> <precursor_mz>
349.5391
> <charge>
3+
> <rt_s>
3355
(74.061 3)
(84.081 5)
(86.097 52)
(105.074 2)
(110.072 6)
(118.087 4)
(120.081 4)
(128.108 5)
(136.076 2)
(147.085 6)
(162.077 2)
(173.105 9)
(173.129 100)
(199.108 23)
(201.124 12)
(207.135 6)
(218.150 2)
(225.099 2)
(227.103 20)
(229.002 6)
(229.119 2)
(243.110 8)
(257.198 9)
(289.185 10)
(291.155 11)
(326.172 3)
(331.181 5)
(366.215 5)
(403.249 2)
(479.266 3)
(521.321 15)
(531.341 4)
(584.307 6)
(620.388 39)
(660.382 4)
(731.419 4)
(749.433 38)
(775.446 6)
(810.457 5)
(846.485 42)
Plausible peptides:
1. SLPEVFRKA	high
Modified residues: none; Calculated monoisotopic mass: 1045.5920 Da; Mass error: +3.3 ppm; Cleavages seen: 5 of 8; From protein: Protein-L-histidine N-pros-methyltransferase (METTL9, Q9H1A3); Neutral mass: 1045.595 Da; Residues the ladder does not order: S1-L2, F6-R7, K8-A9
Peak identities: 84.081 Imm-K-NH3 | 86.097 Imm-L/I | 120.081 Imm-F | 173.129 a2 | 199.108 internal-PE-CO | 201.124 b2 | 218.150 y2 | 227.103 internal-PE | 229.119 internal-EV | 326.172 internal-PEV | 366.215 y6-H2O++ | 403.249 internal-VFR | 521.321 y4 | 531.341 internal-VFRK | 620.388 y5 | 731.419 y6-H2O | 749.433 y6 | 846.485 y7

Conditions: The sample under study is from Homo sapiens. Conditions of this sample: extract: MHC class I immunoprecipitated peptides. No enzymatic digestion preceded the measurement of these peptides. The spectra were recorded on orbitrap.